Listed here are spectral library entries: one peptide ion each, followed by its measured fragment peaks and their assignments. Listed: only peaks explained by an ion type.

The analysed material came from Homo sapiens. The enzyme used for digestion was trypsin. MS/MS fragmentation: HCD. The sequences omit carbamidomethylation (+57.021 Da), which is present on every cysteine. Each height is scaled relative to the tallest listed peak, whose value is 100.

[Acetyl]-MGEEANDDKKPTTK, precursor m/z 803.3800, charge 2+
129.104; 12 [y1-H2O]
146.065; 8 [a1]
174.060; 13 [b1]
187.073; 53 [int GE]
231.082; 14 [b2]
248.163; 17 [y2]
316.119; 15 [int GEE]
428.253; 11 [y4-H2O]
446.266; 100 [y4]
489.170; 35 [b4]
574.362; 16 [y5]
623.820; 17 [y11++]
688.345; 10 [y12++]
702.459; 44 [y6]
716.858; 38 [y13++]
717.358; 39 [y13++ M+1]
794.380; 84 [p-H2O++]
1046.552; 14 [y9]
1117.586; 16 [y10]
1160.503; 30 [b10]
1161.509; 37 [b10 M+1]
1246.646; 16 [y11]
Estimated confidence: 99%

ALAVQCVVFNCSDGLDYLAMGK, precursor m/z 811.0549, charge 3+
101.071; 16 [Imm-Q]
104.053; 11 [Imm-M]
120.081; 100 [Imm-F]
129.102; 53 [y1-H2O]
130.086; 18 [y1-NH3]
133.043; 33 [Imm-C(cam)]
136.076; 56 [Imm-Y]
143.118; 17 [int AV-CO]
147.113; 28 [y1]
157.134; 29 [a2]
171.113; 15 [int AV]
185.129; 45 [b2]
186.123; 13 [y2-H2O]
187.108; 9 [y2-NH3]
201.123; 18 [int LD-CO]
204.134; 42 [y2]
228.134; 17 [int VQ]
229.118; 13 [int LD]
232.112; 9 [int CV-CO]
256.166; 42 [b3]
260.108; 11 [int CV]
262.119; 16 [int FN]
279.098; 11 [int DY]
289.097; 13 [int QC]
299.172; 11 [int AVQ]
335.175; 31 [y3]
355.236; 11 [b4]
359.175; 10 [int CVV]
388.164; 12 [int VQC]
392.183; 11 [int LDY]
406.212; 37 [y4]
463.219; 10 [int DYLA]
519.298; 15 [y5]
643.324; 10 [b6]
682.360; 19 [y6]
742.392; 11 [b7]
797.385; 22 [y7]
967.494; 16 [y9]
1082.523; 9 [y10]
1169.546; 9 [y11]
Estimated confidence: 99%

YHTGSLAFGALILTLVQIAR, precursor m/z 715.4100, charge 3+
110.072; 18 [Imm-H]
120.081; 86 [Imm-F]
136.076; 100 [Imm-Y]
157.134; 14 [int LA-CO]
175.120; 45 [y1]
185.128; 14 [int LA]
185.165; 12 [int LV-CO]
187.144; 17 [int LT-CO]
197.129; 15 [int LT-H2O]
199.181; 23 [int LI-CO]
201.123; 21 [int SL]
213.160; 12 [int LV]
215.139; 20 [int LT]
227.176; 14 [int LI]
228.135; 16 [int VQ]
240.135; 25 [int GSL-H2O]
242.150; 16 [int QI]
246.156; 16 [y2]
258.145; 21 [int GSL]
301.129; 19 [b2]
341.219; 12 [int LVQ]
359.241; 11 [y3]
467.725; 12 [b9++]
487.300; 25 [y4]
503.242; 13 [b10++]
586.368; 68 [y5]
699.453; 40 [y6]
730.353; 24 [b7]
800.500; 95 [y7]
877.418; 11 [b8]
913.585; 77 [y8]
934.444; 26 [b9]
987.466; 14 [b10-H2O]
1005.479; 64 [b10]
1026.668; 27 [y9]
1118.564; 38 [b11]
Estimated confidence: 99%

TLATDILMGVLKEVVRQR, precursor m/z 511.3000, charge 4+
101.072; 13 [Imm-Q]
104.054; 5 [Imm-M]
145.097; 8 [int AT-CO]
155.082; 5 [int AT-H2O]
157.135; 2 [int LA-CO]
173.093; 6 [int AT]
175.120; 3 [y1]
185.128; 2 [int LA]
187.144; 100 [a2]
189.086; 2 [int TD-CO]
199.181; 8 [int IL-CO]
201.124; 10 [int DI-CO]
215.139; 19 [b2]
217.081; 7 [int TD]
227.176; 2 [int IL]
229.119; 2 [int DI]
270.108; 14 [int ATD-H2O]
286.178; 2 [b3]
288.117; 14 [int ATD]
330.166; 6 [int TDI]
342.203; 2 [int DIL]
401.206; 6 [int LATD]
457.779; 5 [y7++]
514.330; 8 [y8++]
563.856; 2 [y9++]
583.853; 2 [y10-NH3++]
592.368; 51 [y10++]
649.371; 6 [y11-NH3++]
657.888; 62 [y11++]
705.921; 2 [y12-NH3++]
714.429; 61 [y12++]
762.461; 2 [y13-NH3++]
769.430; 2 [y6-NH3]
770.973; 17 [y13++]
819.976; 2 [y14-NH3++]
828.484; 27 [y14++]
879.005; 5 [y15++]
Estimated confidence: 99%

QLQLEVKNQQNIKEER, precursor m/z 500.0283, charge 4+
175.120; 27 [y1]
224.140; 7 [b2-H2O]
225.125; 28 [b2-NH3]
242.151; 10 [b2]
304.163; 30 [y2]
352.199; 10 [b3-H2O]
353.185; 39 [b3-NH3]
429.568; 9 [y10+++]
433.209; 11 [y3]
462.591; 12 [y11+++]
495.525; 100 [p-H2O++++]
495.777; 78 [p-NH3++++]
543.300; 33 [y13+++]
561.305; 33 [y4]
579.800; 52 [y9++]
635.343; 8 [y10-NH3++]
643.847; 43 [y10++]
693.386; 35 [y11++]
Estimated confidence: 99%